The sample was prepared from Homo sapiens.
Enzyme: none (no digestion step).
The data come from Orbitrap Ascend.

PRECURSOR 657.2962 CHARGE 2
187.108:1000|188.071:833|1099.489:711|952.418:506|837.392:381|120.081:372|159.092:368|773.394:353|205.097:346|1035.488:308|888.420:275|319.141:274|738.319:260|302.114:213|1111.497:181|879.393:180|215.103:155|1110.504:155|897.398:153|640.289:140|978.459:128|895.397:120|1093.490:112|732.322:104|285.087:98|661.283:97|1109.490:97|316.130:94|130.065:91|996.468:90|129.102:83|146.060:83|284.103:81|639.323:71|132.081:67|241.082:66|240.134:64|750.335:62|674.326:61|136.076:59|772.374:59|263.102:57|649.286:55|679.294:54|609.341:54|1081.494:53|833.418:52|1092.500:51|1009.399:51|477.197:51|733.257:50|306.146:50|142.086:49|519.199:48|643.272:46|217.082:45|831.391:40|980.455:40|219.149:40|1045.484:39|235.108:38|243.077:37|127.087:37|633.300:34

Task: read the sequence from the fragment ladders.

With m/z 657.2962 and charge 2+, the precursor has a neutral mass of 1312.578 Da.

y-ion ladder, read starting at the C-terminus, from H2O plus a proton (19.018):
y1 205.097: +186.079 = W
y? 738.319: +533.222 = unidentified residues
y? 837.392: +99.073 = V
y? 952.418: +115.026 = D
y? 1099.489: +147.071 = F
What remains between the final y ion and the whole peptide (MH+)? 214.10 = a gap that may be D + V (this step gives no order)

Series: b; read from: N-terminus; start: a proton (1.007):
b2 215.103: +214.096 = a gap that may be D + V (this step gives no order)
b4 477.197: +262.094 = a gap that may be D + F, or M + M (this step gives no order)
b? 833.418: +356.221 = unidentified residues
b? 980.455: +147.037 = M(+15.99)
b? 1109.490: +129.035 = E
The whole peptide (MH+ - H2O) lies 186.08 above the last b ion, matching W

b 833.418 plus y 738.319 differs from the neutral mass plus two protons by 257.14 = a gap that may be E + K, or R + T (this step gives no order)

Combined: [214.096]FDV[257.14]M(ox)EW. These steps give only the mass of each gap.

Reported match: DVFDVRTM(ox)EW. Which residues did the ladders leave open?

- DV: calculated 214.095, observed 214.096
- RT: calculated 257.149, observed 257.14
Calculated mass 1312.576 Da; observed 1312.578 Da.

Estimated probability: 0.99
Ion assignments:
120.081 immonium F
159.092 immonium W
187.108 a2
205.097 y1
215.103 b2
235.108 int. FD-CO
263.102 int. FD
316.130 y2-H2O
477.197 b4
674.326 y5-CH4SO
738.319 y5
773.394 y6-CH4SO
833.418 b7
837.392 y6
888.420 y7-CH4SO
952.418 y7
980.455 b8
1035.488 y8-CH4SO
1081.494 a9
1099.489 y8
1109.490 b9